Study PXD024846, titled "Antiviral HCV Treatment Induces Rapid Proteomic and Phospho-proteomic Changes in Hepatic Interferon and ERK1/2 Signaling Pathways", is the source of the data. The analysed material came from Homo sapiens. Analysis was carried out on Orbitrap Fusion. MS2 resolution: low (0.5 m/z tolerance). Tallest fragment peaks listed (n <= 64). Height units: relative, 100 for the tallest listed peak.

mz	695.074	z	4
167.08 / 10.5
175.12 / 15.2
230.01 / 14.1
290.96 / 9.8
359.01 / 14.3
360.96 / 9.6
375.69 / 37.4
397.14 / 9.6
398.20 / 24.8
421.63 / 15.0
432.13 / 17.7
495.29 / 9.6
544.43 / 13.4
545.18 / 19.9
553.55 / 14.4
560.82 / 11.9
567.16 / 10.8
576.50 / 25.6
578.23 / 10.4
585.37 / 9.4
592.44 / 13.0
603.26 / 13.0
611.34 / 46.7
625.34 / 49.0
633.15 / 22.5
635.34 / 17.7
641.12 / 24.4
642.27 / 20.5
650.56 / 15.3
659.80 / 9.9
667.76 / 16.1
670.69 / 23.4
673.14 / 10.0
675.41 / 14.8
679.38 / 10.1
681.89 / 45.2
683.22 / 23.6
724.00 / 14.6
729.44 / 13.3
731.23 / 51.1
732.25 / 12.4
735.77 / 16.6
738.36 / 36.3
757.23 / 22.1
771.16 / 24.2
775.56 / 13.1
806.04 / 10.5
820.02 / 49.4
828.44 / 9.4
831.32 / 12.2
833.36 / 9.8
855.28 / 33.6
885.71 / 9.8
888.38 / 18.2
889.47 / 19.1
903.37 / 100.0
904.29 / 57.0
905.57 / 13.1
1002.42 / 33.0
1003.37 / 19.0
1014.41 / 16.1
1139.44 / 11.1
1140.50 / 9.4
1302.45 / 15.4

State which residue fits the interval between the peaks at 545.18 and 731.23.
The residue matching the gap of 186.05 is tryptophan (W), residue mass 186.08.

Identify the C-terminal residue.
Arginine [R].

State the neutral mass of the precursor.
The calculation (m/z − 1.00728) × 4 returns 2776.267 Da.

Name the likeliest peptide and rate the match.
(tmt)-S(ph)VEDDAEGHLIYHVGDWLQER (prob. 99%)

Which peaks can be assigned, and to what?
y1 = 175.12; b1 = 397.14; b2-H3PO4 = 398.20; y3 = 432.13; y4 = 545.18; b9++ or b3 = 625.34; parent-H3PO4++++ = 670.69; b10++ = 681.89; b16+++ = 683.22; b11-H2O++ = 729.44; y5 = 731.23; y5 M+1 = 732.25; b11++ = 738.36; b5-H3PO4 = 757.23; b12++ = 820.02; y13++ = 833.36; b5 = 855.28; b13++ = 888.38; y7 = 903.37; y7 M+1 = 904.29; y8 = 1002.42; y8 M+1 = 1003.37; b8-H3PO4 = 1014.41; y9 = 1139.44; y9 M+1 = 1140.50; y10 = 1302.45

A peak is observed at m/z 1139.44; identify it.
The peak at m/z 1139.44 belongs to y9, i.e. the last 9 residues (HVGDWLQER), charge 1+.